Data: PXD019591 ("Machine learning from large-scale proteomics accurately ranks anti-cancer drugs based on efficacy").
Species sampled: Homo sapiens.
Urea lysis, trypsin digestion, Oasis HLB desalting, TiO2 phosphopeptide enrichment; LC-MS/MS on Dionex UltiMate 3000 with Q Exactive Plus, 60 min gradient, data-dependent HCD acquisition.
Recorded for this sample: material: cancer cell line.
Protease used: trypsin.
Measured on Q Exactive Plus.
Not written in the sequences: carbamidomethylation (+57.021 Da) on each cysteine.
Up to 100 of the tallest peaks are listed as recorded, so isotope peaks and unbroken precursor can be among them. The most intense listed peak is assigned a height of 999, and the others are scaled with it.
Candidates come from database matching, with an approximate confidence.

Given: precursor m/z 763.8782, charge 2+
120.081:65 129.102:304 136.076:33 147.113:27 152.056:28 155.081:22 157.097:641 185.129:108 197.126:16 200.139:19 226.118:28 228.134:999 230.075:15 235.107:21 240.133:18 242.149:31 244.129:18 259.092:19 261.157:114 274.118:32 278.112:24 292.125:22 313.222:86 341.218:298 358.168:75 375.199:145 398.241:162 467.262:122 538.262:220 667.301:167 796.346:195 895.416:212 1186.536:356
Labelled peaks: 147.113 [y1 +K], 261.157 [y2 +N], 375.199 [y3 +N], 538.262 [y4 +Y], 667.301 [y5 +E], 796.346 [y6 +E], 895.416 [y7 +V], 1186.536 [y10 +GSF], 157.097 [b1 +(carb)-L], 228.134 [b2 +A], 341.218 [b3 +L], 398.241 [b4 +G], 244.129 [y2-NH3], 358.168 [y3-NH3], 467.262 [b5-H2O], 129.102 [a1], 200.139 [a2], 313.222 [a3], 185.129 [int(AL)], 235.107 [int(SF)], 242.149 [int(ALG)], 259.092 [int(EE)], 278.112 [int(YN)], 120.081 [F immonium], 136.076 [Y immonium]
Interpretation: (carb)-LALGSFVEEYNNK
P(correct): 0.90
Modified residues: carbamylation on the N-terminus
Chemical formula: C68H103N17O23
Theoretical neutral mass: 1525.7413 Da
Precursor mass error: +0.4 ppm
Cleavages seen: 11 of 12
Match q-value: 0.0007
From protein: DDB1- and CUL4-associated factor 7 (DCAF7, P61962)
Position in protein: 34-46
Species: Homo sapiens
Order not fixed by the main ion series: S5-F6